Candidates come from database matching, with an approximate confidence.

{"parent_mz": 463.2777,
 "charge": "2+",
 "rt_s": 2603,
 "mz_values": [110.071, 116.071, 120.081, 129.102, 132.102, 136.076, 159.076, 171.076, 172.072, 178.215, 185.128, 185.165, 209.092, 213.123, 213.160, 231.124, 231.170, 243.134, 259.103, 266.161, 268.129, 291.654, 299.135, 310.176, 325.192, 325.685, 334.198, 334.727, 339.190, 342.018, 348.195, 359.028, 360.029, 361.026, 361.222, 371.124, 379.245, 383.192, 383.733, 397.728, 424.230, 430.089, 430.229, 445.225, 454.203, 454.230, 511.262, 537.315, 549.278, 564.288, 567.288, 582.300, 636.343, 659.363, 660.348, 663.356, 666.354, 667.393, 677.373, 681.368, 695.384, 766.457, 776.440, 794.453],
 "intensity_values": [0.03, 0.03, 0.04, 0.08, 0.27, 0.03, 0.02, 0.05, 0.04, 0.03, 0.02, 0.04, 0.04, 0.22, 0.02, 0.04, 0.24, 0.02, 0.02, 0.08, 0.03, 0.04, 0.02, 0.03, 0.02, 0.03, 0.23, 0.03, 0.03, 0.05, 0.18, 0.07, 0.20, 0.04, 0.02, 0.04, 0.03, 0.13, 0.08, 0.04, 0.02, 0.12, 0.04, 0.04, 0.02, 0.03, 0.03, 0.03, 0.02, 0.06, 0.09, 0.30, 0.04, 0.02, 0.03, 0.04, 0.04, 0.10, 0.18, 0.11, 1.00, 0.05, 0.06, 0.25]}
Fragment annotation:
110.071 → imm(H)
132.102 → y1
159.076 → internal SA
185.128 → internal AL
213.160 → y2-H2O
231.170 → y2
266.161 → b2
291.654 → b6^2
339.190 → b7-H2O^2
348.195 → b7^2
397.728 → b8^2
424.230 → b4
511.262 → b5
564.288 → b6-H2O
582.300 → b6
667.393 → a7
677.373 → b7-H2O
695.384 → b7
766.457 → a8
776.440 → b8-H2O
794.453 → b8
Putative peptide: KHSASALVL (99%)
Mods: none
Elemental formula: C41H72N12O12
Precursor error: +1.7 ppm
Intensity explained: 56%
Bond coverage: 6 of 8
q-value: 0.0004
Residues whose order the peaks leave open: K1-H2, S3-A4

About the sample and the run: Sampled organism(s): Homo sapiens. Recorded for this sample: extract: HLA-I bound peptides (immunoprecipitation). Note that the peptides were measured with no protease digestion. Instrument used: Orbitrap Fusion Lumos. Fragmentation used: HCD.